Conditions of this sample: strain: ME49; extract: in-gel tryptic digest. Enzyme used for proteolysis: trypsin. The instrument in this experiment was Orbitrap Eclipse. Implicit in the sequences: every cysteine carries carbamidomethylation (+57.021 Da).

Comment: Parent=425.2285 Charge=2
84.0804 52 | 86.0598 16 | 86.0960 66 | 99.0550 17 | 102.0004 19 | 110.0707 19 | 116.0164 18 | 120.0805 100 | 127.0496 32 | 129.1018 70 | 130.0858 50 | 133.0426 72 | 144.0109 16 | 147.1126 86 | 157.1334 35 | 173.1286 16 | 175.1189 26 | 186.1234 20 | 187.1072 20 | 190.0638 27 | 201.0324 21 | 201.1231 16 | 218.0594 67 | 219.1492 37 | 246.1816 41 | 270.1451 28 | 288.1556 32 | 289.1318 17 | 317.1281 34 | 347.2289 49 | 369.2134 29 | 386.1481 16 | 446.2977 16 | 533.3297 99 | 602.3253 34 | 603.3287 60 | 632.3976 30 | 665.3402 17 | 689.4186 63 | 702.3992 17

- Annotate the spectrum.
  533.33 -> y5 | 147.11 -> y1 | 133.04 -> a1 | 129.10 -> y1-H2O | 218.06 -> b2 | 689.42 -> y7 | 84.08 -> imm. K-NH3 | 130.09 -> y1-NH3 | 347.23 -> y3 | 246.18 -> y2 | 317.13 -> b3 | 288.16 -> int. SVT | 632.40 -> y6 | 270.15 -> int. SVT-H2O | 190.06 -> a2 | 187.11 -> int. VS | 289.13 -> a3 | 201.12 -> int. VT | 446.30 -> y4 | 173.13 -> int. VT-CO | 386.15 -> b4-H2O

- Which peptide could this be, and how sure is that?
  {"CGVSVTVK": "99%"}

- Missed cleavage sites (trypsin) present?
  No.

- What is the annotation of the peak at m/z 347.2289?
  What appears at m/z 347.2289 is y3, namely the last 3 residues (TVK), charge 1+.

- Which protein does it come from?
  SAG-related sequence SRS44 (SRS44, S8EZL1), residues 1400 to 1407.